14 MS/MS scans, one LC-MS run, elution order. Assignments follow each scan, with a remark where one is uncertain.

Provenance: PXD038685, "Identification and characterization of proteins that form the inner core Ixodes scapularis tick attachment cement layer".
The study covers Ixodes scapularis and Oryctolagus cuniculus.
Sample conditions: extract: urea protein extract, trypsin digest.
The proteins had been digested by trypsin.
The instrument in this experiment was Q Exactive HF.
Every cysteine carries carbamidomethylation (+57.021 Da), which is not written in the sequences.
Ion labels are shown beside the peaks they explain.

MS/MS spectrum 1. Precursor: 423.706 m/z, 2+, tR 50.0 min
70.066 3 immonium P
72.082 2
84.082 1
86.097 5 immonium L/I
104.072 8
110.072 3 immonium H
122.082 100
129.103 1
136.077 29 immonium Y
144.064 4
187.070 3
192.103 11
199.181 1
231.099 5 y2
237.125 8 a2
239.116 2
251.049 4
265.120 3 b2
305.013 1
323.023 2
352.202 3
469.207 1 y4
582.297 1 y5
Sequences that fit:
  YTLTHPD | possible
Neutral mass: 845.397 Da

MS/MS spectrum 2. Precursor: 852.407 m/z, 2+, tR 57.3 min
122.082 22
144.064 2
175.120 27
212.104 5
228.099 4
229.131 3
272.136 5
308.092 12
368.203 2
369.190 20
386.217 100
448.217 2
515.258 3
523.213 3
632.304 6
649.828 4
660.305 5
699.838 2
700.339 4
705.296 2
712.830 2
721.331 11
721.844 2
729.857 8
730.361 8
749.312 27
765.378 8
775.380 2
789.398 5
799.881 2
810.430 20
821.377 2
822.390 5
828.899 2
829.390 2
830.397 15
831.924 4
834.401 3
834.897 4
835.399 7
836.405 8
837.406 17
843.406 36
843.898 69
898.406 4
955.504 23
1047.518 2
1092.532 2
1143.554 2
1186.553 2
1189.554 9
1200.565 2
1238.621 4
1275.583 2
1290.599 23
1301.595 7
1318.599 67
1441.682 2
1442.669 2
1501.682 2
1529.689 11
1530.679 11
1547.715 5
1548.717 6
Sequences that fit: unknown
Neutral mass: 1702.799 Da

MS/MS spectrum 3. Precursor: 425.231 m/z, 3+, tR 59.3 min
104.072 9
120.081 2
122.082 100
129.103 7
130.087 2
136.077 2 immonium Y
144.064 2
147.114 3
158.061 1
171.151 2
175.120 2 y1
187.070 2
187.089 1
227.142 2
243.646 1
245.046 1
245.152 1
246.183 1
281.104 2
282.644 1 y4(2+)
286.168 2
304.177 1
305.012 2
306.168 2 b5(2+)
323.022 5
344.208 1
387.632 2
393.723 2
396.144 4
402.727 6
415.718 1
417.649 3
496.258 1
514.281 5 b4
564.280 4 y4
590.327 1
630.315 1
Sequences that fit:
  PRPYPVPYER | likely
Neutral mass: 1272.671 Da

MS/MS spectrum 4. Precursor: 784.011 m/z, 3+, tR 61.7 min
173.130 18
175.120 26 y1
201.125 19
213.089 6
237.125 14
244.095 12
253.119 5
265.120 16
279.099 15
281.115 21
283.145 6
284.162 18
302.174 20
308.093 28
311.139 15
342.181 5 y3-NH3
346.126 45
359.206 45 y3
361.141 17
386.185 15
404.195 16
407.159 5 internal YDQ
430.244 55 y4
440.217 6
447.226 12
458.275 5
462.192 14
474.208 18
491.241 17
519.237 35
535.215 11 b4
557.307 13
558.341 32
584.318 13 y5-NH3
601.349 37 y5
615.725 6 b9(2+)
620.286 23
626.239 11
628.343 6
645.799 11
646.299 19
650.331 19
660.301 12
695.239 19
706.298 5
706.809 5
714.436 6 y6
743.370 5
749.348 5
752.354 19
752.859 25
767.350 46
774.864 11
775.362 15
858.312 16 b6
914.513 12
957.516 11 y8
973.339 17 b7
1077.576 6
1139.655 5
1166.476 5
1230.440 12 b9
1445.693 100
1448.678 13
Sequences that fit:
  RM(+15.99)CACYDQEYDQIK(+43.01)APSR | probable
Modifications: oxidation on M2 and carbamylation on K14; Molecular formula: C95H148N30O34S3; Theoretical neutral mass: 2348.9936 Da; Intensity explained: 24%; Neutral mass: 2349.011 Da

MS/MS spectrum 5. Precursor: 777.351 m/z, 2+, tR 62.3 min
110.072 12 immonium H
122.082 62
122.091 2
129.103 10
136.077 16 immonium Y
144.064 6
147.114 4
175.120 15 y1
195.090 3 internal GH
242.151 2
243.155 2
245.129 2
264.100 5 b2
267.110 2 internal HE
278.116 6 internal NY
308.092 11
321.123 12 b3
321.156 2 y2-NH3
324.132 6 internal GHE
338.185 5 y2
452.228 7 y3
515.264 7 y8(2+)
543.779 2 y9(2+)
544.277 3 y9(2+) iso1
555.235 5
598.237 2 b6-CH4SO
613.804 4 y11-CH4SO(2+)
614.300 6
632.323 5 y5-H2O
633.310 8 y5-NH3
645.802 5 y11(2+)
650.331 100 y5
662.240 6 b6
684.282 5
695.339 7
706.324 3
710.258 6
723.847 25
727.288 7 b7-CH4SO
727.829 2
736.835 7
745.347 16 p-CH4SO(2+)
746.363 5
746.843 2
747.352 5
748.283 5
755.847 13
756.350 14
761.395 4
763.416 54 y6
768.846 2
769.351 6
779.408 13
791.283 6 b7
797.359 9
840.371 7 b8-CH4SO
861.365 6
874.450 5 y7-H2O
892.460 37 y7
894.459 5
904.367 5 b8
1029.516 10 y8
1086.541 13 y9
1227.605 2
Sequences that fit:
  (+43.01)-GYGM(+15.99)GHELPTNYR | probable
Modifications: carbamylation on the N-terminus and oxidation on M4; Molecular formula: C66H96N20O22S; Theoretical neutral mass: 1552.6729 Da; Intensity explained: 60%; Species: Ixodes scapularis; Neutral mass: 1552.687 Da

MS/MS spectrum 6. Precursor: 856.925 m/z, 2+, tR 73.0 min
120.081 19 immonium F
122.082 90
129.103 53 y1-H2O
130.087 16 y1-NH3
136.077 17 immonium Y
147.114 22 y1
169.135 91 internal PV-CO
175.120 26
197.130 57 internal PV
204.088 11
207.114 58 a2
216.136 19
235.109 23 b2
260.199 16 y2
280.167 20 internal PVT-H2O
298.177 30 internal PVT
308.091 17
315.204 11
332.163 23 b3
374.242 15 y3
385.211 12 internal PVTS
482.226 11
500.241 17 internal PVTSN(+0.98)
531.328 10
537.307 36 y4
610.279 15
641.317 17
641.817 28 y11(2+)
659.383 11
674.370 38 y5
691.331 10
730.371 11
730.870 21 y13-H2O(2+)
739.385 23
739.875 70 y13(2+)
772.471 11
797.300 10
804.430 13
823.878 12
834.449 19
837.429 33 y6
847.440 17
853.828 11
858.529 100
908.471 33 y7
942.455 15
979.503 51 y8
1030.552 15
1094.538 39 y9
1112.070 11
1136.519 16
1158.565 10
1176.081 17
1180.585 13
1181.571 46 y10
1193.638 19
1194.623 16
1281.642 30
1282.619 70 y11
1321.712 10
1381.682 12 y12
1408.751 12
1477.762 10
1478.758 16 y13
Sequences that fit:
  SFPVTSN(+0.98)AAYHYNIK | confident
Modifications: deamidation on N7; Molecular formula: C79H113N19O24; Theoretical neutral mass: 1711.8206 Da; Intensity explained: 59%; Species: Ixodes scapularis; Neutral mass: 1711.835 Da

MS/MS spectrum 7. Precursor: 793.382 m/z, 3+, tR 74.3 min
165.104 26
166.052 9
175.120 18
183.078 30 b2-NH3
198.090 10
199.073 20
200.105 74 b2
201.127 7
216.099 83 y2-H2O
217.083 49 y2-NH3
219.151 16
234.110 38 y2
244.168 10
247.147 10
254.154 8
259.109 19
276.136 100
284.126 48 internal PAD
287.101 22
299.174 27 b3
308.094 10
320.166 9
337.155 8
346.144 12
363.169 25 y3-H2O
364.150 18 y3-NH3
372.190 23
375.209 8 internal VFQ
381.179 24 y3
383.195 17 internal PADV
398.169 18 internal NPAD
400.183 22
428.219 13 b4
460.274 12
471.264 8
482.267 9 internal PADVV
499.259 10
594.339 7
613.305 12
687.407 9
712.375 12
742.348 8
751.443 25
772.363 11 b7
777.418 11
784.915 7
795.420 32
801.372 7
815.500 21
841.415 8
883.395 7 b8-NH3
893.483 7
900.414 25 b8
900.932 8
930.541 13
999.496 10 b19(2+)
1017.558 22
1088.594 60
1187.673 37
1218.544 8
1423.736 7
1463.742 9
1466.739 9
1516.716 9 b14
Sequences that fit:
  AQVETNEQGTESKNPADVVFQS | probable
Modifications: none; Molecular formula: C99H156N28O40; Theoretical neutral mass: 2377.1034 Da; Intensity explained: 43%; Species: Ixodes scapularis; Neutral mass: 2377.124 Da

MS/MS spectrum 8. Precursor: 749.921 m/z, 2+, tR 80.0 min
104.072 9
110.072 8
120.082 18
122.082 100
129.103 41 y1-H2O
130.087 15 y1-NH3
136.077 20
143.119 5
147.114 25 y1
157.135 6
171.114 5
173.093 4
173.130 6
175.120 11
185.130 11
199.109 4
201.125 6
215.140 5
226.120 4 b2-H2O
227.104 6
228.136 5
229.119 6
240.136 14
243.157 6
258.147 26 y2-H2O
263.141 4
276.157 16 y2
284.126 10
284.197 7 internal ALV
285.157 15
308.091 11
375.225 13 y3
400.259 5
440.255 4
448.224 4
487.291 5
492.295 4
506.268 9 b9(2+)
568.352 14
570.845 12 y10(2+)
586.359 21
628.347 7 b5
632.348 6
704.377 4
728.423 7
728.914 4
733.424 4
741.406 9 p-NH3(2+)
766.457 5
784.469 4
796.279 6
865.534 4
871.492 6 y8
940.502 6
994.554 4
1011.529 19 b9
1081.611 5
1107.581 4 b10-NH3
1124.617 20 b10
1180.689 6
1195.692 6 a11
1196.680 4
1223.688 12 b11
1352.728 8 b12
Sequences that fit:
  (+43.01)-SLDLRPTNALVEK | likely
Neutral mass: 1497.827 Da

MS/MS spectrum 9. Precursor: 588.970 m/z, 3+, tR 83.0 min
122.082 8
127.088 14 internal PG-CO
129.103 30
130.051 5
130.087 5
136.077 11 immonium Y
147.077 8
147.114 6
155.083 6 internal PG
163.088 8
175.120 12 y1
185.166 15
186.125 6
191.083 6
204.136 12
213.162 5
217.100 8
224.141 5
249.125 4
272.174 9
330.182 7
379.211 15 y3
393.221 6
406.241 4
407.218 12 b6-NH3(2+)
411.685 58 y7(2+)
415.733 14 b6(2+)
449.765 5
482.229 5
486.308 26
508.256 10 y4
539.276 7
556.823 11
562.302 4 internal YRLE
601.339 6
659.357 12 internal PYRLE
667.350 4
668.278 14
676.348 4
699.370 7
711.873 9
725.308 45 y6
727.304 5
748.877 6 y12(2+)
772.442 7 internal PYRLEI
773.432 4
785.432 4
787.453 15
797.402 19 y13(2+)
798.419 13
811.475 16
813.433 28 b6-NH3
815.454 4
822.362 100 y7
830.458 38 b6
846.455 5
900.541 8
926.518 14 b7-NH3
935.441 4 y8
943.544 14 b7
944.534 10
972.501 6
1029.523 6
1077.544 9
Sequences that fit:
  (+43.01)-KPYRLEIPGCEGFR | possible
  K(+43.01)PYRLEIPGCEGFR | possible
The site of the modification is ambiguous.
Neutral mass: 1763.888 Da

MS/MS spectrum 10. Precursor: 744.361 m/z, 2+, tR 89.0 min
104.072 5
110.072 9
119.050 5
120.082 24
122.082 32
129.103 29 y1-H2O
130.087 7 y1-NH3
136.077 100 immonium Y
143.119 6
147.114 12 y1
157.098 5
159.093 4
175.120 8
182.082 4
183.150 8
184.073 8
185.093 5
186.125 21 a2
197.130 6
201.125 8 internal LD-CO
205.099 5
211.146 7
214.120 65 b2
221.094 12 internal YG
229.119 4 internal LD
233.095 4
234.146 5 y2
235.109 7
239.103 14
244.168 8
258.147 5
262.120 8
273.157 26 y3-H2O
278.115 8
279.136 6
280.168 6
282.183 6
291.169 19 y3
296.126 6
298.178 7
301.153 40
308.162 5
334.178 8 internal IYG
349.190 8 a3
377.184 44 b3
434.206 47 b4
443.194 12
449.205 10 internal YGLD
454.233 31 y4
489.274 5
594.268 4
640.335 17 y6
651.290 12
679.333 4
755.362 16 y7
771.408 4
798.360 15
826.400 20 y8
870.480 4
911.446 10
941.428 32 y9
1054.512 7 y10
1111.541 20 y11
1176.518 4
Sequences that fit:
  (+43.01)-GIYGLDADSVYGSK | probable
Modifications: carbamylation on the N-terminus; Molecular formula: C65H98N16O24; Theoretical neutral mass: 1486.6940 Da; Intensity explained: 62%; Neutral mass: 1486.707 Da

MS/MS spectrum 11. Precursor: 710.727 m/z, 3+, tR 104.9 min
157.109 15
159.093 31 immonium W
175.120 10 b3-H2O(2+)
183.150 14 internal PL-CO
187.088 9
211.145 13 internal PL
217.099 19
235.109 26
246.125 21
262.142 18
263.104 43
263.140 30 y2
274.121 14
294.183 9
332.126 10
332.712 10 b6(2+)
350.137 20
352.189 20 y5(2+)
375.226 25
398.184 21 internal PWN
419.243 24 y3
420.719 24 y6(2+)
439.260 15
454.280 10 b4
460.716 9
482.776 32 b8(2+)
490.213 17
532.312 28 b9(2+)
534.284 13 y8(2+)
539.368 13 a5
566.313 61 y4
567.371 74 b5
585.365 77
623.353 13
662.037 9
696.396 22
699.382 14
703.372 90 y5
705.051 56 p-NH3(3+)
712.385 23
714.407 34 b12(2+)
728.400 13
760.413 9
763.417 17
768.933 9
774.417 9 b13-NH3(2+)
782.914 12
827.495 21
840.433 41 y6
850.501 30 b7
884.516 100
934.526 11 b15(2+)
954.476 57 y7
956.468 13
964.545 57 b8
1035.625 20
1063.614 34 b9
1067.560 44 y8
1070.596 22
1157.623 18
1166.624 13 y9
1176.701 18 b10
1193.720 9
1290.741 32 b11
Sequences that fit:
  RPLSLPWNVLNHHFRPF | confident
Modifications: none; Molecular formula: C102H148N30O21; Theoretical neutral mass: 2129.1435 Da; Intensity explained: 58%; Neutral mass: 2129.159 Da

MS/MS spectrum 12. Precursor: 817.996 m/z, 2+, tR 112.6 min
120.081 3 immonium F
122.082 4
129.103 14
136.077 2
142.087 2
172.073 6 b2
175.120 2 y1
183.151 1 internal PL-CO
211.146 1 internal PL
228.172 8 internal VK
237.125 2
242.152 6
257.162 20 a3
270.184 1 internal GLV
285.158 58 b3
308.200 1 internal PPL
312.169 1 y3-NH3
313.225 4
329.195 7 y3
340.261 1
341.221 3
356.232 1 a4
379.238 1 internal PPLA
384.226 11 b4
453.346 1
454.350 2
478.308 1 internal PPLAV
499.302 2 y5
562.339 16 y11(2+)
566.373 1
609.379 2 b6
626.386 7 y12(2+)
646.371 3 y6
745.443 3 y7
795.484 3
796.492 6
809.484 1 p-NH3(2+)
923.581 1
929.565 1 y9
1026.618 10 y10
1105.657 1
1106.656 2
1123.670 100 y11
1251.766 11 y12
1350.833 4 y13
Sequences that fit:
  (+43.01)-AGLVKPPLAVFGIPGR | probable
Modifications: carbamylation on the N-terminus; Molecular formula: C77H127N21O18; Theoretical neutral mass: 1633.9668 Da; Intensity explained: 84%; Species: Ixodes scapularis; Neutral mass: 1633.977 Da

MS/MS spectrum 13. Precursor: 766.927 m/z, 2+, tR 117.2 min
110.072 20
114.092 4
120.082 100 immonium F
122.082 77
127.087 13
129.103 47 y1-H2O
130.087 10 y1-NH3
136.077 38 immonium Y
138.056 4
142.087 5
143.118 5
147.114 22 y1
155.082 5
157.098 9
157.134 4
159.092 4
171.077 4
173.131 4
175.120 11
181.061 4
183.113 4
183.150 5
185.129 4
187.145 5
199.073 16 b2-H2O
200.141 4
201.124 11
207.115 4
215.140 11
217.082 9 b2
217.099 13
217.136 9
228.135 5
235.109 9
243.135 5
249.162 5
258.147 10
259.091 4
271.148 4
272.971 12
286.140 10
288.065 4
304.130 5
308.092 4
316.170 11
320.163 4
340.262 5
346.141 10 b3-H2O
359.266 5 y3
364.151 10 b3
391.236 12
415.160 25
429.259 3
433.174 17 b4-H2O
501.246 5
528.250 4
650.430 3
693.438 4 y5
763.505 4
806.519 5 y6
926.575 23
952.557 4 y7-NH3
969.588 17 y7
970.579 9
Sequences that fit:
  ESFSIYIYK(+43.01)VLK | probable
Modifications: carbamylation on K9; Molecular formula: C74H113N15O20; Theoretical neutral mass: 1531.8286 Da; Intensity explained: 42%; Neutral mass: 1531.839 Da

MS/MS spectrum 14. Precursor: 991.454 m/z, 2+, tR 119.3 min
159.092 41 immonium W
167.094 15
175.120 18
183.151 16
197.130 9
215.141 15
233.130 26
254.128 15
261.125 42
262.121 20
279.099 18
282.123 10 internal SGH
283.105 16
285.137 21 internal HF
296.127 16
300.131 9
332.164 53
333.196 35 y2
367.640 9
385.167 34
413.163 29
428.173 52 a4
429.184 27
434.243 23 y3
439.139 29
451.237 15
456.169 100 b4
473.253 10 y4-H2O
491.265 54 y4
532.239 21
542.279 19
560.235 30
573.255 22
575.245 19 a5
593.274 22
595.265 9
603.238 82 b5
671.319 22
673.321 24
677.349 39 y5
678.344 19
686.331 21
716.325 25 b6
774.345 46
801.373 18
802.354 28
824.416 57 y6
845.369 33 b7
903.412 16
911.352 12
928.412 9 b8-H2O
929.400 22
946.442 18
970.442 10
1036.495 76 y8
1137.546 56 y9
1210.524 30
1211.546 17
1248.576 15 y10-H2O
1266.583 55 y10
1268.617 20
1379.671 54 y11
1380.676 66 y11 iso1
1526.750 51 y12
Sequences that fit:
  (+43.01)-MSGHFLETPDFWGTWK | probable
Modifications: carbamylation on the N-terminus; Molecular formula: C93H124N22O25S; Theoretical neutral mass: 1980.8829 Da; Intensity explained: 53%; Neutral mass: 1980.893 Da